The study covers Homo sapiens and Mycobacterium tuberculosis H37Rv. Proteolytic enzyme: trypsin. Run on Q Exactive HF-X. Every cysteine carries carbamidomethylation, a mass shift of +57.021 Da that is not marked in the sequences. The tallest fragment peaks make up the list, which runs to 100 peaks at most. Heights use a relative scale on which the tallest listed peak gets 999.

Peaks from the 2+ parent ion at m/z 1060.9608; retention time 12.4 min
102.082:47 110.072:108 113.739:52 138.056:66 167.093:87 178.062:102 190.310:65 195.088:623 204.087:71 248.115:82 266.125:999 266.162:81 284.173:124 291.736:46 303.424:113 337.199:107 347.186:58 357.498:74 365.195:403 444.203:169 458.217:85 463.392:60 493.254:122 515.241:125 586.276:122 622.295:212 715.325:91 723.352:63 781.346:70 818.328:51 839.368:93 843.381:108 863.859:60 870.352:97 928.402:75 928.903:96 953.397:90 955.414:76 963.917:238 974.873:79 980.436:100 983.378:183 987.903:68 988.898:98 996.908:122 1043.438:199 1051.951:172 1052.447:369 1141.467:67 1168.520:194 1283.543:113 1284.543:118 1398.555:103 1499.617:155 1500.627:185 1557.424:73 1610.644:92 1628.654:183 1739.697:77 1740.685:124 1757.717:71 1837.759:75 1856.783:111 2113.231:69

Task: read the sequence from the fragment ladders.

The precursor at m/z 1060.9608, charge 2+, has a neutral mass of 2119.907 Da.

y series (read from the C-terminus; start 19.018, water plus a proton):
y2 284.173: +265.155 = a gap that could be H + K
y3 444.203: +160.030 = C(+57.02)
y4 515.241: +71.038 = A
y5 586.276: +71.035 = A
y6 715.325: +129.049 = E
y7 843.381: +128.056 = Q
y8 980.436: +137.055 = H
y10 1168.520: +188.084 = a gap that could be S + T
y11 1283.543: +115.023 = D
y12 1398.555: +115.012 = D
y13 1499.617: +101.062 = T
y14 1628.654: +129.037 = E
From the end of the y ladder to the whole peptide (MH+): 492.26 = unidentified residues

From the N-terminus, the b series, with one proton (1.007) as its origin:
b2 195.088: +194.081 = a gap that could be G + H
b3 266.125: +71.037 = A
b4 365.195: +99.070 = V
b5 493.254: +128.059 = Q
b6 622.295: +129.041 = E
b7 723.352: +101.057 = T
b9 953.397: +230.045 = tentatively D + D
b11 1141.467: +188.070 = a gap that could be G + M, or S + T

That gives [194.081]AVQETDD[188.070]HQEAAC[265.155]; these steps do not settle the rest.

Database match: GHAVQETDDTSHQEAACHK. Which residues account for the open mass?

GH weighs 194.080, for the gap of 194.081.
TS weighs 188.080, for the gap of 188.070.
HK weighs 265.154, for the gap of 265.155.
Calculated mass 2119.898 Da; observed 2119.907 Da.

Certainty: 99%
Assignments: 110.072 -> Imm-H | 167.093 -> a2 | 195.088 -> b2 | 248.115 -> b3-H2O | 266.125 -> b3 | 266.162 -> y2-H2O | 284.173 -> y2 | 337.199 -> a4 | 347.186 -> b4-H2O | 365.195 -> b4 | 444.203 -> y3 | 493.254 -> b5 | 515.241 -> y4 | 586.276 -> y5 | 622.295 -> b6 | 715.325 -> y6 | 723.352 -> b7 | 839.368 -> b16 2+ | 843.381 -> y7 | 870.352 -> y15-NH3 2+ | 928.402 -> y16 2+ | 928.903 -> y16 2+ M+1 | 953.397 -> b9 | 955.414 -> y17-NH3 2+ | 963.917 -> y17 2+ | 980.436 -> y8 | 987.903 -> b18 2+ | 1051.951 -> parent-H2O 2+ | 1052.447 -> parent-NH3 2+ | 1141.467 -> b11 | 1168.520 -> y10 | 1283.543 -> y11 | 1284.543 -> y11 M+1 | 1398.555 -> y12 | 1499.617 -> y13 | 1500.627 -> y13 M+1 | 1610.644 -> y14-H2O | 1628.654 -> y14 | 1739.697 -> y15-NH3 | 1837.759 -> b17